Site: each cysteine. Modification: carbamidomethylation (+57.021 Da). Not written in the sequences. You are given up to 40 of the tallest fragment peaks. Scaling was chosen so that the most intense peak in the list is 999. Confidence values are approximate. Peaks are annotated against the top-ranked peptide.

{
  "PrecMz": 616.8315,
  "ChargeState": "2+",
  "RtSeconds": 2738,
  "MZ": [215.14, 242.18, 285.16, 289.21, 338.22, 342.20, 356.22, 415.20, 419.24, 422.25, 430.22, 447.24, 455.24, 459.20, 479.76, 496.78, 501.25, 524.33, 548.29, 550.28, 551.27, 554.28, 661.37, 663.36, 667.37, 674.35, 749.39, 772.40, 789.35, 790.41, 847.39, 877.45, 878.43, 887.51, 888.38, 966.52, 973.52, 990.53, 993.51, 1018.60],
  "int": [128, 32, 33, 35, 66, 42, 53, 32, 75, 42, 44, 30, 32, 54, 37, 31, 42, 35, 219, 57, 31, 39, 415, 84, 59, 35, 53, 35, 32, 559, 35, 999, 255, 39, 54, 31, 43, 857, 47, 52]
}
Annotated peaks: 877.45 y(7), 990.53 y(8), 790.41 y(6), 661.37 y(5), 548.29 y(4), 215.14 a(2), 419.24 y(3), 667.37 b(6)-18, 356.22 b(3), 430.22 y(7)-18(2+), 554.28 b(5)-18, 772.40 y(6)-18
Assignment: EILSELEMIR
Conf.: 0.99
Mods: none
Error: +0.2 ppm
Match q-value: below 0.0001
Taxon: Flavobacterium johnsoniae

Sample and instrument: Organism(s): Flavobacterium johnsoniae. Protein cleavage by trypsin. Instrument: timsTOF Pro.